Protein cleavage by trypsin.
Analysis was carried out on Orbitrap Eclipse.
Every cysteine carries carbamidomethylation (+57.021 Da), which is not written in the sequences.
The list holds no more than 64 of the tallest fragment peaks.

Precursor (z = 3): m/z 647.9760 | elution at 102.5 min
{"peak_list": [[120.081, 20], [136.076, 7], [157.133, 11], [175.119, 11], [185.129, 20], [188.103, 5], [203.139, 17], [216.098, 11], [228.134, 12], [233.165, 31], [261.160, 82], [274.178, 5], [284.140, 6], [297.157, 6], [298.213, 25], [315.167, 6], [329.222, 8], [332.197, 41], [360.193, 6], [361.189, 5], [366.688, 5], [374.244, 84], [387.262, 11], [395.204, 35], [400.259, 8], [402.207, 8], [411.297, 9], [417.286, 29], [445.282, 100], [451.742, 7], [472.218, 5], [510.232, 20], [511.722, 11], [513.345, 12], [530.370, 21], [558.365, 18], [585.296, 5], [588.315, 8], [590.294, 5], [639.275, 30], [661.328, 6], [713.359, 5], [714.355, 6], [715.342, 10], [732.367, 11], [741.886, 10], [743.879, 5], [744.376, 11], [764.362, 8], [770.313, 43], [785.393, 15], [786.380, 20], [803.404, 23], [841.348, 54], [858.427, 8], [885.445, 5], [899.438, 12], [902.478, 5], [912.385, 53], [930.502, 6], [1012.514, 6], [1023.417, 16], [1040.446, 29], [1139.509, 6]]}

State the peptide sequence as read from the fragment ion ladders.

The precursor is at m/z 647.9760, its charge is 3+, and its neutral mass is 1940.906 Da.

Reading from the C-terminal end, the y series starts at water plus a proton (19.018):
y1 175.119: +156.101 = R
y3 395.204: +220.085 = a gap, perhaps G + Y
y4 510.232: +115.028 = D
y5 639.275: +129.043 = E
y6 770.313: +131.038 = M
y7 841.348: +71.035 = A
y8 912.385: +71.037 = A
y9 1040.446: +128.061 = Q
y10 1139.509: +99.063 = V
Delta (MH+ - last y): 802.40 = a stretch that the mass alone does not identify

b series (read from the N-terminus; start 1.007, a proton):
b2 216.098: +215.091 = a gap, perhaps N + T, or Q + S
b3 315.167: +99.069 = V
b5 590.294: +275.127 = a gap, perhaps F + Q, or K + M(+15.99)
b6 661.328: +71.034 = A
b7 732.367: +71.039 = A
b8 803.404: +71.037 = A
b9 902.478: +99.074 = V

These singly charged ions give only part of the sequence: <gap 215.091>V<gap 275.127>AAAVQAAMED<gap 220.085>R.

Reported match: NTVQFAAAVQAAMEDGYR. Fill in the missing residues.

215.091: NT, 215.091 by calculation
275.127: QF, 275.127 by calculation
220.085: GY, 220.085 by calculation
The whole peptide comes to 1940.905 Da, against 1940.906 measured.

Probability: 0.99
Ion assignments:
imm F	120.081
imm Y	136.076
y1	175.119
a2	188.103
b2	216.098
internal VQ	228.134
b3-H2O	297.157
b3	315.167
internal FAAA	361.189
y3	395.204
y4	510.232
y9-H2O++	511.722
b5	590.294
y5	639.275
b6	661.328
b7-H2O	714.355
b7-NH3	715.342
b7	732.367
y6	770.313
b8-H2O	785.393
b8-NH3	786.380
b8	803.404
y7	841.348
b9-NH3	885.445
b9	902.478
y8	912.385
b10-H2O	1012.514
y9-NH3	1023.417
y9	1040.446
y10	1139.509